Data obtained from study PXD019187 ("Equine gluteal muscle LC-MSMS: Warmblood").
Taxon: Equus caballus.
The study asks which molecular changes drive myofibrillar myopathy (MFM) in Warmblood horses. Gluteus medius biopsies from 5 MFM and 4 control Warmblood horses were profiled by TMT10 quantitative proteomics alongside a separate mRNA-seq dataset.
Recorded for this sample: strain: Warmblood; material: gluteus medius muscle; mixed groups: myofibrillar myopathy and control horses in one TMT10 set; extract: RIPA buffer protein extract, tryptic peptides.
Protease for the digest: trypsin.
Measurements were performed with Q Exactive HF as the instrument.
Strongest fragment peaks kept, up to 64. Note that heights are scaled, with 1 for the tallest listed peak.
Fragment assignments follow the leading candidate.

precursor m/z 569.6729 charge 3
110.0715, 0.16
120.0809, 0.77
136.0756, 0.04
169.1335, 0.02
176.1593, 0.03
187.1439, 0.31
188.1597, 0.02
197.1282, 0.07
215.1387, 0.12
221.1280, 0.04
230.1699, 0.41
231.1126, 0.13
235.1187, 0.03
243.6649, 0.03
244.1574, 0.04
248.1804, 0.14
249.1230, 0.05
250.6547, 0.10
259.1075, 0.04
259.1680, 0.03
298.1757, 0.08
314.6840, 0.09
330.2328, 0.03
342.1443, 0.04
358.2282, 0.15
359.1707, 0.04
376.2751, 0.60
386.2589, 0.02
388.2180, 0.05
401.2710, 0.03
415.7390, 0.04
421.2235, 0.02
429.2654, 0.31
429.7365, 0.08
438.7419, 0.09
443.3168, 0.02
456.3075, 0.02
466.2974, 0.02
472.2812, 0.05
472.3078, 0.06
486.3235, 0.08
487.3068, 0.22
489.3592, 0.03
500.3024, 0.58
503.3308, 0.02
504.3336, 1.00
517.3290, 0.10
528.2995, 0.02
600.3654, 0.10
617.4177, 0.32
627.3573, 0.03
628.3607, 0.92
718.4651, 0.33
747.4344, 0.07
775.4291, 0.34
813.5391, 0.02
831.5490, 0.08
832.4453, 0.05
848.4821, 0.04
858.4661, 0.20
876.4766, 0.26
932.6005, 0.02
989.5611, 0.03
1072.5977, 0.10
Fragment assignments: 376.2751 (y1 +K[+229.1629]); 504.3336 (y2 +Q); 617.4177 (y3 +I); 718.4651 (y4 +T); 831.5490 (y5 +L); 932.6005 (y6 +T); 358.2282 (b1 +[+229.1629]-Q); 429.2654 (b2 +A); 500.3024 (b3 +A); 628.3607 (b4 +Q); 775.4291 (b5 +F); 876.4766 (b6 +T); 989.5611 (b7 +L); 486.3235 (y2-H2O); 487.3068 (y2-NH3); 244.1574 (y2-NH3++); 813.5391 (y5-H2O); 858.4661 (b6-H2O); 1072.5977 (b8-H2O); 330.2328 (a1); 401.2710 (a2); 472.3078 (a3); 600.3654 (a4); 747.4344 (a5); 848.4821 (a6); 187.1439 (internal TL-CO); 197.1282 (internal TL-H2O); 215.1387 (internal TL); 221.1280 (internal FT-CO); 231.1126 (internal FT-H2O); 249.1230 (internal FT); 120.0809 (imm. F); 230.1699 (tag ion)
Peptide: [+229.1629]-QAAQFTLTIQK[+229.1629] (very high)
Mods: a TMT 6/10/11-plex tag on the N-terminus and a TMT 6/10/11-plex tag on K11
Elemental formula: C72[13C]8H133N17[15N]2O21
Theoretical neutral mass: 1706.0133 Da
Mass error: -9.6 ppm
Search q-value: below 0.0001
Protein match: Titin (TTN, A0A5F5PKC5)
Position in protein: 33536-33546
Taxon: Equus caballus
Precursor neutral mass: 1705.997 Da
Order taken from the database: none